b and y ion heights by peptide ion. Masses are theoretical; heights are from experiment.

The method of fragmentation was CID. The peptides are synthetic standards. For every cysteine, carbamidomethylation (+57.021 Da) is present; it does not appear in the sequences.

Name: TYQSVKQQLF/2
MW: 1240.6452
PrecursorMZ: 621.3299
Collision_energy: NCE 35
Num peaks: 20
265.118 6 b_2
279.170 10 y_2
393.177 8 b_3
407.229 5 y_3
425.245 1 y_7^2+
480.209 25 b_4
482.248 20 b_8^2+
489.274 18 y_8^2+
535.287 4 y_4
538.790 100 b_9^2+
570.806 3 y_9^2+
579.277 17 b_5
663.382 36 y_5
707.372 2 b_6
762.451 8 y_6
835.431 6 b_7
849.483 23 y_7
963.489 23 b_8
977.541 10 y_8
1076.573 7 b_9

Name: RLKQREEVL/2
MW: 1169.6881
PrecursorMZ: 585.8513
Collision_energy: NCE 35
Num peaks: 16
231.170 2 y_2
270.192 4 b_2
341.727 15 b_5^2+
398.287 13 b_3
406.248 28 b_6^2+
451.259 4 y_7^2+
470.770 100 b_7^2+
489.255 9 y_4
507.801 6 y_8^2+
520.304 62 b_8^2+
526.346 4 b_4
645.357 6 y_5
682.447 2 b_5
773.415 4 y_6
901.510 9 y_7
1014.594 17 y_8

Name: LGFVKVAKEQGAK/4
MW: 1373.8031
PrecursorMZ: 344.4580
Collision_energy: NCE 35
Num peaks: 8
171.113 1 b_2
277.496 3 y_8^3+
366.206 3 y_7^2+
402.240 16 y_11^3+
415.740 5 y_8^2+
421.247 100 y_12^3+
479.788 2 y_9^2+
529.322 4 y_10^2+

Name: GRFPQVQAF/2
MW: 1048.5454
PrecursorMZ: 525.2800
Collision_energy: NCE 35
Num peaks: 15
166.086 9 y_1
214.130 2 b_2
237.123 14 y_2
361.198 5 b_3
365.182 9 y_3
407.222 9 b_7^2+
442.741 100 b_8^2+
458.251 1 b_4
464.250 6 y_4
586.310 10 b_5
685.378 23 b_6
689.362 4 y_6
813.437 32 b_7
836.430 4 y_7
884.474 12 b_8

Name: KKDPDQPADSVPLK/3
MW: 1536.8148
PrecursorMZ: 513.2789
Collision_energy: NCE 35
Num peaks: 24
292.656 10 b_5^2+
356.685 12 b_6^2+
357.250 25 y_3
372.224 6 b_3
405.211 5 b_7^2+
413.737 100 y_8^2+
440.730 14 b_8^2+
456.318 8 y_4
469.277 20 b_4
477.766 8 y_9^2+
498.243 10 b_9^2+
541.759 2 b_10^2+
543.350 15 y_5
584.304 31 b_5
591.293 9 b_11^2+
639.820 2 b_12^2+
641.320 3 y_12^2+
658.377 38 y_6
696.362 15 b_13^2+
705.367 10 y_13^2+
712.362 29 b_6
729.414 14 y_7
826.467 56 y_8
954.525 2 y_9

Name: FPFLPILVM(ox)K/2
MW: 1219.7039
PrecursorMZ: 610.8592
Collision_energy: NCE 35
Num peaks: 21
245.128 10 b_2
294.148 5 y_2
310.196 1 y_5^2+
358.722 6 y_6^2+
392.197 13 b_3
393.217 6 y_3
415.264 3 y_7^2+
488.799 12 y_8^2+
505.281 42 b_4
506.301 17 y_4
537.325 30 y_9^2+
602.334 95 b_5
619.385 5 y_5
715.418 10 b_6
716.438 100 y_6
828.502 12 b_7
829.522 16 y_7
927.570 5 b_8
976.590 32 y_8
1073.643 8 y_9
1074.606 10 b_9

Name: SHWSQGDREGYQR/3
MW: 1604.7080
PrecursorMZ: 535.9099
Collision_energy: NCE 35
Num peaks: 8
225.098 13 b_2
404.707 5 y_6^2+
411.178 4 b_3
490.731 2 y_8^2+
554.760 2 y_9^2+
598.276 22 y_10^2+
683.290 1 b_6
691.316 100 y_11^2+

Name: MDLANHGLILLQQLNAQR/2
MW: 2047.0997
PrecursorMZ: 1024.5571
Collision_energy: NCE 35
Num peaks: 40
360.159 2 b_3
374.215 5 y_3
431.196 2 b_4
483.247 1 b_9^2+
488.258 14 y_4
545.239 2 b_5
598.859 2 y_10^2+
601.342 12 y_5
655.401 4 y_11^2+
682.298 23 b_6
683.912 2 y_12^2+
724.390 2 b_13^2+
729.400 25 y_6
739.319 13 b_7
752.441 21 y_13^2+
809.463 6 y_14^2+
837.953 3 b_15^2+
844.981 9 y_15^2+
852.403 34 b_8
857.459 47 y_7
873.472 2 b_16^2+
901.523 100 y_16^2+
937.501 8 b_17^2+
959.037 3 y_17^2+
965.487 52 b_9
970.543 59 y_8
1078.571 28 b_10
1083.627 88 y_9
1191.655 26 b_11
1196.711 53 y_10
1309.795 21 y_11
1319.714 16 b_12
1366.817 81 y_12
1447.773 8 b_13
1503.875 16 y_13
1560.857 8 b_14
1617.918 5 y_14
1674.900 3 b_15
1745.937 4 b_16
1873.995 5 b_17

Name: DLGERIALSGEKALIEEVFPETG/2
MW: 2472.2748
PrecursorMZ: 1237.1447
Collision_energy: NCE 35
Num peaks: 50
403.182 18 y_4
550.251 22 y_5
571.283 10 b_5
635.344 2 b_12^2+
649.319 3 y_6
666.856 2 y_12^2+
670.862 5 b_13^2+
684.367 12 b_6
727.404 10 b_14^2+
731.377 5 y_13^2+
755.405 31 b_7
759.888 2 y_14^2+
778.362 5 y_7
783.946 9 b_15^2+
803.404 2 y_15^2+
848.467 7 b_16^2+
868.489 59 b_8
895.465 4 y_17^2+
907.404 9 y_8
912.989 8 b_17^2+
952.007 3 y_18^2+
955.521 29 b_9
962.523 21 b_18^2+
1012.542 13 b_10
1020.488 6 y_9
1030.057 7 y_19^2+
1036.057 62 b_19^2+
1084.583 6 b_20^2+
1094.578 1 y_20^2+
1123.089 7 y_21^2+
1133.573 4 y_10
1141.585 53 b_11
1149.105 31 b_21^2+
1179.631 100 y_22^2+
1199.629 25 b_22^2+
1204.610 10 y_11
1269.680 28 b_12
1332.705 10 y_12
1340.717 24 b_13
1453.801 29 b_14
1461.747 1 y_13
1518.769 6 y_14
1566.885 41 b_15
1605.801 8 y_15
1695.928 24 b_16
1718.885 4 y_16
1789.922 3 y_17
1824.970 16 b_17
1903.006 2 y_18
1924.039 37 b_18

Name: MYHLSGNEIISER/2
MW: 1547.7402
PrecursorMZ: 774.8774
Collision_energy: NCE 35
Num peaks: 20
391.194 13 y_3
432.170 38 b_3
504.278 9 y_4
545.254 21 b_4
617.362 8 y_5
627.826 100 y_11^2+
632.286 14 b_5
689.308 5 b_6
709.357 9 y_12^2+
746.404 5 y_6
803.350 3 b_7
860.447 6 y_7
917.469 33 y_8
932.393 7 b_8
1004.501 98 y_9
1045.477 9 b_9
1117.585 45 y_10
1158.561 16 b_10
1254.644 4 y_11
1374.636 3 b_12

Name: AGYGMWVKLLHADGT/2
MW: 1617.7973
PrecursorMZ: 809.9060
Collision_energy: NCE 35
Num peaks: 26
349.151 4 b_4
363.151 3 y_4
480.191 12 b_5
500.210 61 y_5
503.763 3 b_9^2+
570.314 4 y_10^2+
613.294 20 y_6
628.834 28 b_11^2+
635.834 11 y_11^2+
664.345 96 y_12^2+
666.270 34 b_6
721.866 72 b_13^2+
726.378 28 y_7
745.877 23 y_13^2+
750.377 69 b_14^2+
765.339 31 b_7
774.387 7 y_14^2+
854.473 68 y_8
893.434 9 b_8
953.541 51 y_9
1006.518 30 b_9
1119.602 100 b_10
1139.621 51 y_10
1256.661 28 b_11
1270.661 7 y_11
1327.683 7 y_12

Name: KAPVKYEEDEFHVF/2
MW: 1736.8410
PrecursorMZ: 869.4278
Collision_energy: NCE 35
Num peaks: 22
396.261 2 b_4
402.214 3 y_3
524.355 2 b_5
549.282 3 y_4
671.801 2 y_10^2+
678.325 6 y_5
687.419 21 b_6
737.354 48 b_12^2+
769.862 34 y_12^2+
786.888 100 b_13^2+
793.352 3 y_6
805.380 17 y_13^2+
816.461 2 b_7
922.394 3 y_7
945.504 3 b_8
1051.437 4 y_8
1060.531 9 b_9
1189.573 6 b_10
1214.500 9 y_9
1336.642 7 b_11
1342.595 3 y_10
1538.716 2 y_12